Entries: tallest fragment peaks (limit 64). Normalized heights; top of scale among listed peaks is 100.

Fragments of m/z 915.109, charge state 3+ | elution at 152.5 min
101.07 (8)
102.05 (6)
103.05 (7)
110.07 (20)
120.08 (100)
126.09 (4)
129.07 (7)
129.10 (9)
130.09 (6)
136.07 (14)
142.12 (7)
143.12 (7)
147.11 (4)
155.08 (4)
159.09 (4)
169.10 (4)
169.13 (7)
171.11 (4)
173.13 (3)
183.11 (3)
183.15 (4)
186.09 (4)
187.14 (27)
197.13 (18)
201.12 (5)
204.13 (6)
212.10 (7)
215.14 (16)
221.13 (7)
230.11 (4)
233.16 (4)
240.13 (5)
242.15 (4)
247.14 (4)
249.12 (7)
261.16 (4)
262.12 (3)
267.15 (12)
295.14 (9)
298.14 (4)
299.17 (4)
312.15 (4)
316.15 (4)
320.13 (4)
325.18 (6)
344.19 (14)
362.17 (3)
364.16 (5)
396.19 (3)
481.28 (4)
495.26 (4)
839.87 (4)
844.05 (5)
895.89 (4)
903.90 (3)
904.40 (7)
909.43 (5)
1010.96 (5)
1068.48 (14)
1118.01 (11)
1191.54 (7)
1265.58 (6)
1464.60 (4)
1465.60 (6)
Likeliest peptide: ITFFVDTLQTIFNAESTNHAEC(+57.02)GK [0.90]
Modified residues: carbamidomethylation on C22 | Chemical formula: C121H183N31O40S | Share of listed intensity explained: 76% | Bonds covered: 11 of 23 | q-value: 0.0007 | From protein: BMA-AMPH-1 (bma-amph-1, A0A0K0JF81) | Position in protein: 197-220 | Observed mass: 2742.305 Da | Residues whose order the peaks leave open: I1-T2, T7-L8, T10-I11, F12-E21
Peak identities: 120.08 (imm F), 187.14 (a2), 110.07 (imm H), 197.13 (b2-H2O), 215.14 (b2), 1068.48 (y19 2+), 344.19 (b3-H2O), 267.15 (internal FF-CO), 1118.01 (y20 2+), 129.10 (y1-H2O), 295.14 (internal FF), 101.07 (imm Q), 212.10 (internal QT-H2O), 1191.54 (y21 2+), 221.13 (internal TF-CO), 904.40 (y16 2+ iso1), 249.12 (internal TF), 204.13 (y2), 1465.60 (y13 iso1), 130.09 (y1-NH3), 102.05 (imm E), 909.43 (p-NH3 3+), 364.16 (y3), 1010.96 (y18 2+), 147.11 (y1), 316.15 (internal VDT), 186.09 (internal NA), 242.15 (internal LQ), 233.16 (internal IF-CO), 298.14 (internal VDT-H2O), 261.16 (internal IF), 839.87 (y15 2+), 230.11 (internal QT), 247.14 (internal FV), 1464.60 (y13), 495.26 (internal TFFV), 262.12 (internal FN), 903.90 (y16 2+), 396.19 (internal TFF), 362.17 (internal FVD)

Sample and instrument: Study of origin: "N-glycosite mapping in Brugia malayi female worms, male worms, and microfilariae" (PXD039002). The biological source of the sample is Brugia malayi. Experimental condition: material: microfilariae; time: microfilariae; treatment: PNGase F deglycosylation in 18O water; extract: total tryptic peptides (no enrichment). Protease: trypsin. MS2 spectra: HCD, acquired on Q Exactive.